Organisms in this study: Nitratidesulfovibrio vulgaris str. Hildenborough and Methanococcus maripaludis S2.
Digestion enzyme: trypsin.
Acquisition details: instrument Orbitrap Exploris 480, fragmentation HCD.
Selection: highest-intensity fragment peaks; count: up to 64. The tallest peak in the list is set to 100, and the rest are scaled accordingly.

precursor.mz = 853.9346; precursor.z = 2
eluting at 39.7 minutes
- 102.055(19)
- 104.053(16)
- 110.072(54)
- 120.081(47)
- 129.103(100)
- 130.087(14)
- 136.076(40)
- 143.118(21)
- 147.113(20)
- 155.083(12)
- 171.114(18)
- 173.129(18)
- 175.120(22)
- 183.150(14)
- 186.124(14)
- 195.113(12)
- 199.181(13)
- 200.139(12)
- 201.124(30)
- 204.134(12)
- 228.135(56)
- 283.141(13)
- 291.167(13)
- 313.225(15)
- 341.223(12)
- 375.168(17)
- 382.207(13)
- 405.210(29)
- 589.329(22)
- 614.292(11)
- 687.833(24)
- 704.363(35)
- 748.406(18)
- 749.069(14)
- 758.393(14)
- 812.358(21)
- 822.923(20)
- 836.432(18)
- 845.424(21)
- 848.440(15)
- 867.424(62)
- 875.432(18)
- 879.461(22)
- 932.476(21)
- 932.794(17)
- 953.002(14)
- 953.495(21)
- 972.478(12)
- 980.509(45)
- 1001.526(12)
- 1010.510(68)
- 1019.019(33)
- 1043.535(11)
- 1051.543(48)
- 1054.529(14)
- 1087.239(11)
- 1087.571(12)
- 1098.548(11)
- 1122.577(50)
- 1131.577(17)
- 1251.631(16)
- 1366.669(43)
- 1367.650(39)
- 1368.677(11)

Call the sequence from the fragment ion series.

In neutral form, the 2+ precursor at m/z 853.9346 has a mass of 1705.855 Da.

In the y series, reading runs from the C-terminus and begins at water plus a proton (19.018):
y1 147.113: +128.095 = K
y2 204.134: +57.021 = G
y3 291.167: +87.033 = S
y4 405.210: +114.043 = N
y6 589.329: +184.119 = a mass that would fit A + L/I
y7 704.363: +115.034 = D
y8 867.424: +163.061 = Y
y9 980.509: +113.085 = L/I
y10 1051.543: +71.034 = A
y11 1122.577: +71.034 = A
y12 1251.631: +129.054 = E
y13 1366.669: +115.038 = D
Step from the last y ion to MH+: 340.19 = an unread stretch

b series from the N-terminal end, starting value H+ (1.007):
b ion 228.135: +227.128 = a mass that would fit A + R, or L/I + N, or Q + V
b ion 341.223: +113.088 = L/I

Result: <gap 227.128>LDEAALYD<gap 184.119>NSGK, incomplete where a mass is shown. Each L may be isoleucine.

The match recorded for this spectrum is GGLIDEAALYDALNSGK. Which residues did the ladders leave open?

- GGL: calculated 227.127, observed 227.128
- AL: calculated 184.121, observed 184.119
The peptide's calculated mass is 1705.852 Da.

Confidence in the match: 99%
Identified fragments: 129.103 y1-H2O, 867.424 y8, 228.135 b3, 1122.577 y11, 1051.543 y10, 980.509 y9, 1366.669 y13, 136.076 imm(Y), 704.363 y7, 405.210 y4, 589.329 y6, 845.424 parent-NH3^2, 147.113 y1, 102.055 imm(E), 1251.631 y12, 313.225 a4, 186.124 y2-H2O, 130.087 y1-NH3, 291.167 y3, 341.223 b4, 204.134 y2, 200.139 a3